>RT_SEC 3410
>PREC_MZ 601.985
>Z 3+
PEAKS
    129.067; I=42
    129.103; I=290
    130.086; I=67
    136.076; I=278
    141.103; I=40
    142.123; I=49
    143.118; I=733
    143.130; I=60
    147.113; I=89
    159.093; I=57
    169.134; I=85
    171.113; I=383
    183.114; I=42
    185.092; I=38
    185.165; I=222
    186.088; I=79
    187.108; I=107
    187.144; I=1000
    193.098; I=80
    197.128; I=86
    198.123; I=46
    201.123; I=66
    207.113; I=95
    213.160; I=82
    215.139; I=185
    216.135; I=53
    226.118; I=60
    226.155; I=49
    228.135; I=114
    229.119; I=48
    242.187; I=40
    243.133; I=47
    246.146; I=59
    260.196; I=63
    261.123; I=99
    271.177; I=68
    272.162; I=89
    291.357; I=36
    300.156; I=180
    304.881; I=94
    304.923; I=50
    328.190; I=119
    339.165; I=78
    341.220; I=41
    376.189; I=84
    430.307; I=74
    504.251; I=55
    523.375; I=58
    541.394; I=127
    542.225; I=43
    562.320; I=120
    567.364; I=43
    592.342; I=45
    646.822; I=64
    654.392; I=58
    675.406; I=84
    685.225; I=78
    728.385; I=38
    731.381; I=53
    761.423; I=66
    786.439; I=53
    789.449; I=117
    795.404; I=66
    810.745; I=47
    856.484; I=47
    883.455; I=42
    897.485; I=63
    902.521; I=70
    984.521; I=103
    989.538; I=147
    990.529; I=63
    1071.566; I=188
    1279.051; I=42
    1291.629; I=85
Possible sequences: {"TLGAGLGYSSGWSHGLIK": "99%"}
Modifications: none; Formula: C82H126N22O24; Calculated mass: 1802.9315 Da; Backbone bonds with an ion: 13 of 17; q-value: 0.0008; Organism: Hermetia illucens; Neutral mass: 1802.933 Da; Residues the ladder does not order: T1-L2, G5-L6, G7-Y8, G11-W12
Peaks accounted for: {"y1+": 147.11, "y2+": 260.20, "y3++": 187.14, "y4+": 430.31, "y5+": 567.36, "y6+": 654.39, "y8+": 897.49, "y9+": 984.52, "y10+": 1071.57, "y12+": 1291.63, "y14++": 731.38, "y16++": 795.40, "b2+": 215.14, "b3+": 272.16, "y1-H2O+": 129.10, "y1-NH3+": 130.09, "y2-H2O+": 242.19, "b2-H2O+": 197.13, "int(GAG)": 186.09, "int(GLG)": 228.14, "immonium Y": 136.08, "immonium W": 159.09}

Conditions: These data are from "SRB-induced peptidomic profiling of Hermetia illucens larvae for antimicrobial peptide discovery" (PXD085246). The biological material was derived from Hermetia illucens. Recorded for this sample: material: whole larvae; time: fifth-instar larvae, 24 h after challenge; treatment: untreated control; extract: 8 M urea lysate, ultrafiltration filtrate (peptides). Protease treatment was omitted before the peptides were measured. Measured on Q Exactive HF-X (HCD).